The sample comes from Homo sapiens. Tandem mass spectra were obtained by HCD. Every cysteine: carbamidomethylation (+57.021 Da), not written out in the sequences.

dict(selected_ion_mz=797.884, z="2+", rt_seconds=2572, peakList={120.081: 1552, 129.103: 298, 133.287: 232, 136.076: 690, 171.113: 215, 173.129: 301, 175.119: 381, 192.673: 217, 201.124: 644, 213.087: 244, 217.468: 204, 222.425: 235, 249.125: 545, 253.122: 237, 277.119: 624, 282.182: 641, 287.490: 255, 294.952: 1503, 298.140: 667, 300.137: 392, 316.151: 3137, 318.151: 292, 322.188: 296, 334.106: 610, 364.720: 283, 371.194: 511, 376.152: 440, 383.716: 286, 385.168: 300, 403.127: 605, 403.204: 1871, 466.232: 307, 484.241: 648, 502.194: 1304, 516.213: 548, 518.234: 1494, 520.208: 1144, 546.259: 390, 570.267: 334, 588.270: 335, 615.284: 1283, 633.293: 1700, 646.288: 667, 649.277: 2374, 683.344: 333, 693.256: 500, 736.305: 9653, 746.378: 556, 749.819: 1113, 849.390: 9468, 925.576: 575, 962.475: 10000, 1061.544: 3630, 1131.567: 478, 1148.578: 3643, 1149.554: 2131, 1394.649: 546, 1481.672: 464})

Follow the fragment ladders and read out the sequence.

Neutral mass 1593.753 Da (precursor m/z 797.884, 2+).

Reading the y ions from the C-terminus, with water plus a proton (19.018) as the start:
y1 175.119: +156.101 = R
y3 403.204: +228.085 = maybe M + P, or N + N; order not shown
y4 518.234: +115.030 = D
y5 649.277: +131.043 = M
y6 736.305: +87.028 = S
y7 849.390: +113.085 = L/I
y8 962.475: +113.085 = L/I
y9 1061.544: +99.069 = V
y10 1148.578: +87.034 = S
y12 1394.649: +246.071 = maybe D + M; order not shown
y13 1481.672: +87.023 = S
Whole peptide (MH+) minus the last y ion: 113.09 = L/I

b ladder as read from the N-terminus, with a proton (1.007) as the base:
b2 201.124: +200.117 = maybe L/I + S, or T + V; order not shown
b3 316.151: +115.027 = D
b? 633.293: +317.142 = an open gap
b? 746.378: +113.085 = L/I

Given the precursor mass, the b ion at 316.151 and the y ion at 1148.578 break bonds that are 131.04 apart: M

So far the sequence reads LSDMSVLLSMD[228.085 Da]R, with masses in place of the unread parts. I and L are not distinguished.

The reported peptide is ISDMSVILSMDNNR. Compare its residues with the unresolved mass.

- NN: calculated 228.086, observed 228.085
Total: 1593.749 Da calculated, 1593.753 Da from the precursor.

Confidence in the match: 0.99
Matched peaks: a2 = 173.129; y1 = 175.119; b2 = 201.124; b3-H2O = 298.140; internal MSV-H2O = 300.137; b3 = 316.151; internal MSV = 318.151; internal SDM = 334.106; y3 = 403.204; b5-H2O = 516.213; y4 = 518.234; b6-H2O = 615.284; b6 = 633.293; y5 = 649.277; y6 = 736.305; b7 = 746.378; y7 = 849.390; y8 = 962.475; y9 = 1061.544; y10 = 1148.578; y12 = 1394.649; y13 = 1481.672